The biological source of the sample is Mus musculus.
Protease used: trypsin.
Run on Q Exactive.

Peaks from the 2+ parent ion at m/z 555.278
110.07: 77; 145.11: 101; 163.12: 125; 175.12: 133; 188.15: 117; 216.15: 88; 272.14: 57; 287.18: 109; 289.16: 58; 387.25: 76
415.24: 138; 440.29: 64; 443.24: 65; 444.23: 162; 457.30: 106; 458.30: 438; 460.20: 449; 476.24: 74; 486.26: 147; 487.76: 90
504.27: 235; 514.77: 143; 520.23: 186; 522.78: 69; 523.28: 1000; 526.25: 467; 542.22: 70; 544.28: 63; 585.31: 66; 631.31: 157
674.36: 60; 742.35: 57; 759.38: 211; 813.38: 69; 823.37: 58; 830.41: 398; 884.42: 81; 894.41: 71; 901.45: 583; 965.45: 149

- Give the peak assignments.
  y1	175.12
y2	289.16
y7	823.37
y8	894.41
b1	216.15
b2	287.18
b3	415.24
b6	674.36
y2-NH3	272.14
y4-CH4SO	443.24
y5-CH4SO	544.28
y6-CH4SO	631.31
y7-CH4SO	759.38
y8-CH4SO	830.41
b5-H2O	585.31
a1	188.15
a3	387.25
prec-CH4SO 2+	523.28
intact tag	145.11

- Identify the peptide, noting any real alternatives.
  (itraq4)-AAQSTAM(ox)NR
Posterior probability: 99%

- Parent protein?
  Vesicle-fusing ATPase (Nsf, P46460), residues 447 to 455.

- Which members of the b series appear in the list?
  b1, b2, b3 and b6.

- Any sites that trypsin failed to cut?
  None present.